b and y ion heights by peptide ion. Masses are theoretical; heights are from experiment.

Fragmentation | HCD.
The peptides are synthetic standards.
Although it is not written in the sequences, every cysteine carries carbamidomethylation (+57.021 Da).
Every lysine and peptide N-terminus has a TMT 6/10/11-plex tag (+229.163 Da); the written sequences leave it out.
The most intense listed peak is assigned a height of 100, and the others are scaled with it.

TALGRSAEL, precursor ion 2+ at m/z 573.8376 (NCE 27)
132.102 6 y1
261.145 6 y2
331.218 19 b1
364.734 30 b5++
402.255 14 b2
408.250 11 b6++
443.769 6 b7++
508.290 100 b8++
515.339 14 b3
572.361 6 b4
632.336 7 y6
745.420 7 y7
816.457 21 y8

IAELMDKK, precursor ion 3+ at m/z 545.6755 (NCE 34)
343.254 25 b1
367.270 100 y2++
376.276 11 y1
414.291 8 b2
424.784 7 y3++
490.304 6 y4++
543.334 15 b3
546.846 24 y5++
611.367 10 y6++
630.375 6 b7++
646.886 53 y7++
656.418 5 b4
902.485 21 b6

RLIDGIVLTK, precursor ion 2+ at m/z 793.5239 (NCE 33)
376.276 20 y1
386.271 11 b1
477.323 12 y2
498.824 2 b7++
499.355 2 b2
590.407 10 y3
612.439 6 b3
689.476 5 y4
727.466 100 b4
859.581 79 y6
897.572 2 b6
974.608 4 y7
996.640 2 b7
1087.692 3 y8
1109.724 3 b8
1200.776 6 y9
1210.772 3 b9

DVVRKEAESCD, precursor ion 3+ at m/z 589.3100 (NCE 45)
134.045 23 y1
294.075 55 y2
345.197 100 b1
350.221 15 b4++
381.107 8 y3
444.266 91 b2
543.334 39 b3
593.371 9 b6++
628.890 5 b7++
693.411 9 b8++
699.435 19 b4
711.366 26 y10++

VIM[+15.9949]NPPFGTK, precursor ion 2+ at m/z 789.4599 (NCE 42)
329.239 100 b1
376.276 32 y1
389.737 5 y5++
438.263 12 y6++
442.323 51 b2
477.323 13 y2
534.345 29 y3
589.358 12 b3
681.413 13 y4
703.401 8 b4
778.466 39 y5
875.519 70 y6
989.562 5 y7

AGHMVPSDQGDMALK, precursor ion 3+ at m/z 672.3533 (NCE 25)
248.147 5 b3++
301.207 4 b1
313.668 22 b4++
363.202 22 b5++
376.276 36 y1
489.360 36 y2
495.288 13 b3
512.758 15 b8++
560.397 31 y3
576.787 15 b9++
597.305 3 y9++
605.298 10 b10++
626.328 26 b4
645.832 97 y10++
662.811 50 b11++
691.437 21 y4
695.366 5 y11++
725.397 100 b5
728.332 18 b12++
763.850 25 b13++
806.464 12 y5
863.486 24 y6
991.544 8 y7
1024.508 6 b8
1106.571 4 y8
1193.603 5 y9
1290.656 16 y10

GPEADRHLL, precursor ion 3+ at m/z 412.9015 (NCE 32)
132.102 9 y1
245.186 8 y2
269.677 2 y4++
287.192 39 b1
327.190 1 y5++
362.709 6 y6++
382.245 1 y3
384.244 2 b2
428.230 97 b6++
475.756 5 y8++
496.759 100 b7++
513.287 21 b3
538.346 5 y4
553.301 16 b8++
584.324 4 b4
653.373 7 y5
699.351 15 b5
724.410 9 y6
853.453 3 y7
855.452 9 b6

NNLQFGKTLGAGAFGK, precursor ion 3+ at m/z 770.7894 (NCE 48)
344.213 84 b1
376.276 33 y1
433.297 48 y2
458.256 100 b2
475.287 1 y8++
571.340 42 b3
580.366 22 y3
630.877 6 b7++
651.403 8 y4
681.401 4 b8++
699.399 38 b4
708.424 14 y5
737.943 2 b9++
766.453 3 b10++
779.461 9 y6
836.483 15 y7
846.467 8 b5
903.489 8 b6
949.567 3 y8
1050.615 3 y9